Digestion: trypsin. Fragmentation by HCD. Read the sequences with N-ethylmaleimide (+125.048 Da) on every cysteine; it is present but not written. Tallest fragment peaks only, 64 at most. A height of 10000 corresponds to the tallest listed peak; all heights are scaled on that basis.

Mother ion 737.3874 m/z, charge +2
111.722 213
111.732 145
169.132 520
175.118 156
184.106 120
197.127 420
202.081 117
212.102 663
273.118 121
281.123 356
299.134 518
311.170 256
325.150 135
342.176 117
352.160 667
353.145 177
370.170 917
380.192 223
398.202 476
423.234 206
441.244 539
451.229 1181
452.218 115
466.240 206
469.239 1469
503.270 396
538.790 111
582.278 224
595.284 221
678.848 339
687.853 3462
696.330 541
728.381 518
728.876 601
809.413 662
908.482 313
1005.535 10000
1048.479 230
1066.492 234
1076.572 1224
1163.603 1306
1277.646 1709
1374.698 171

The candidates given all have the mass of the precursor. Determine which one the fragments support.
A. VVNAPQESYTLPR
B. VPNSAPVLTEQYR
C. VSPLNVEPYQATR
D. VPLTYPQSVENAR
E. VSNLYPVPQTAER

Best fit: B
Matched b and y ions stand at 3 for A, 18 for B, 3 for C, 5 for D and 3 for E.

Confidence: very strong
Matched peaks: 1005.535 y8, 687.853 y12 2+, 1277.646 y11, 469.239 b5, 1163.603 y10, 1076.572 y9, 451.229 b5-H2O, 370.170 PNSA internal, 212.102 PN internal, 809.413 y6, 728.876 p-NH3 2+, 696.330 y5, 441.244 a5, 169.132 a2, 299.134 PNS internal, 728.381 p-H2O 2+, 398.202 b4, 197.127 b2, 503.270 y8 2+, 281.123 PNS-H2O internal, 678.848 y12-H2O 2+, 908.482 y7, 311.170 b3, 380.192 b4-H2O, 595.284 y4, 466.240 y3, 1374.698 y12, 175.118 y1, 273.118 NSA internal, 184.106 PN-CO internal, 202.081 NS internal, 452.218 b5-NH3, 538.790 y9 2+